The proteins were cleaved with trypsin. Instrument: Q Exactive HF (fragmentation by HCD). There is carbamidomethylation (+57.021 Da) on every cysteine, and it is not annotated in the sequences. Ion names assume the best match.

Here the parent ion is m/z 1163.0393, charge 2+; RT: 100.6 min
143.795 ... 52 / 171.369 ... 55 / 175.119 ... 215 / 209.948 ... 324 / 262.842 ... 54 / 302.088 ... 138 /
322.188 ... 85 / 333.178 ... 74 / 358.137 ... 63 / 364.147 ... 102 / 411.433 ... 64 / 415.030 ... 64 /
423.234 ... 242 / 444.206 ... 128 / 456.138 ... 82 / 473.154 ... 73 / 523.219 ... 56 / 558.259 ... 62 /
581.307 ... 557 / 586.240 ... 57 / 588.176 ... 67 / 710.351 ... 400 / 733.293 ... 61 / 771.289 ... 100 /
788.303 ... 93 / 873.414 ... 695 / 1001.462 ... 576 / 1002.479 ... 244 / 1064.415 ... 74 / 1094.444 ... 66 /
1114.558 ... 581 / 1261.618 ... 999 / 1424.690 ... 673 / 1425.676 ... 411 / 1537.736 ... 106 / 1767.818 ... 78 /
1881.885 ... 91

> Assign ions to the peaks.
175.119  y1
322.188  y2
358.137  internal DQN
423.234  y3
444.206  b4
558.259  b5
581.307  y5
710.351  y6
771.289  b7-NH3
788.303  b7
873.414  y7
1001.462  y8
1114.558  y9
1261.618  y10
1424.690  y11
1767.818  y14
1881.885  y15

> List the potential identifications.
* VTDQNDDLYFLQYEGTTFR	confident

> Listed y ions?
y1, y2, y3, y5, y6, y7, y8, y9, y10, y11, y14 and y15.

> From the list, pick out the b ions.
b4, b5 and b7.

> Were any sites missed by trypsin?
No, none.

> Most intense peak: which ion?
The annotation at m/z 1261.618 is y10, which stands for the last 10 residues (FLQYEGTTFR), charge 1+.